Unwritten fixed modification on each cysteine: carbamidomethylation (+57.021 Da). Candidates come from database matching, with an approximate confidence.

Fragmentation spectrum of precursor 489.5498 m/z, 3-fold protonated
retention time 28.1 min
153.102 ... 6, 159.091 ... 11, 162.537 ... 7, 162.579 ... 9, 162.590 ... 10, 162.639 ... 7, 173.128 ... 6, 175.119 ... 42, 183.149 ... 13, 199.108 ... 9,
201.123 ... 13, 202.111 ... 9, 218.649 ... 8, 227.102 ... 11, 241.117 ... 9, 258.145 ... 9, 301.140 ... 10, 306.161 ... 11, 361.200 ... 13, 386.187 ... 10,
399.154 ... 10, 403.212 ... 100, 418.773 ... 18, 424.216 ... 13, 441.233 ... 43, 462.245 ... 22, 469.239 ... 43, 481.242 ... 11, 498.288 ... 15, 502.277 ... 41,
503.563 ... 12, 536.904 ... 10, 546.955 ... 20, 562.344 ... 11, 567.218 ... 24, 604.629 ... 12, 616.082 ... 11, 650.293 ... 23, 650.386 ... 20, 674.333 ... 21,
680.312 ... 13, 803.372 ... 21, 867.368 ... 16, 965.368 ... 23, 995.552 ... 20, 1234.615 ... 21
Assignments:
- 403.212: y3
- 469.239: b5-H3PO4
- 175.119: y1
- 502.277: y4
- 567.218: b5
- 965.368: b9
- 674.333: y6
- 803.372: y7
- 306.161: y2
- 227.102: int. PE
- 399.154: int. PEGD
- 386.187: y3-NH3
- 258.145: b2
- 241.117: b2-NH3
- 199.108: int. PE-CO
- 202.111: y3 2+
First choice: KES(+79.97)AAPEGDVPMR, 99%
Formula: C57H96N17O24PS | Calculated mass: 1465.6272 Da | Precursor error: +0.2 ppm | Explained intensity: 48% | Cleavages seen: 8 of 12 | Source protein: Dihydropyrimidinase-related protein 5 (dpysl5b, A0A6P6NTF4)

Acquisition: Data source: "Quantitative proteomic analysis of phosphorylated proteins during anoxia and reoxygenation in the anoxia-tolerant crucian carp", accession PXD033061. The sample material stems from Carassius carassius. Recorded for this sample: material: brain; extract: phosphopeptides (TiO2 enrichment). The digesting enzyme was trypsin. What were the spectra measured on? Q Exactive.